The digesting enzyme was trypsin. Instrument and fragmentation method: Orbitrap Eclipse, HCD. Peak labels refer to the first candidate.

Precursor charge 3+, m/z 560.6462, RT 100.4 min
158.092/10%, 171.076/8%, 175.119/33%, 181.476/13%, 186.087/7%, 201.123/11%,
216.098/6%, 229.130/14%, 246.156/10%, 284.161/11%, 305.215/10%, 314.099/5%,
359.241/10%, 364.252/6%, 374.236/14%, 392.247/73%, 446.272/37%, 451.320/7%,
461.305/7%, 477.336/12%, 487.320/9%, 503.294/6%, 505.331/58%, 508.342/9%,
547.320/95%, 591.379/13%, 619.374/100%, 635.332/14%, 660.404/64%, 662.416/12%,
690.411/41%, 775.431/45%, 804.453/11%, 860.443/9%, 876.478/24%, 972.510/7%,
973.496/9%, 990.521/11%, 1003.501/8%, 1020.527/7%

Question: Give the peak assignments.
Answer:
y1: 175.119
y2: 246.156
y3: 359.241
y4: 446.272
y5: 547.320
y6: 660.404
y7: 775.431
y8: 876.478
y9: 990.521
b1: 392.247
b2: 505.331
b3: 619.374
b4: 690.411
b5: 804.453
b7: 1020.527
y1-NH3: 158.092
y2-NH3: 229.130
y9-H2O: 972.510
y9-NH3: 973.496
b2-H2O: 487.320
b7-NH3: 1003.501
a1: 364.252
a2: 477.336
a3: 591.379
a4: 662.416
NA internal: 186.087
SL internal: 201.123
NT internal: 216.098
whole tag: 305.215

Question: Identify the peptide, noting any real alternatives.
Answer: [+304.2071]-SLNANTDITSLAR [99%]

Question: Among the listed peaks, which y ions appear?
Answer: y1, y2, y3, y4, y5, y6, y7, y8 and y9.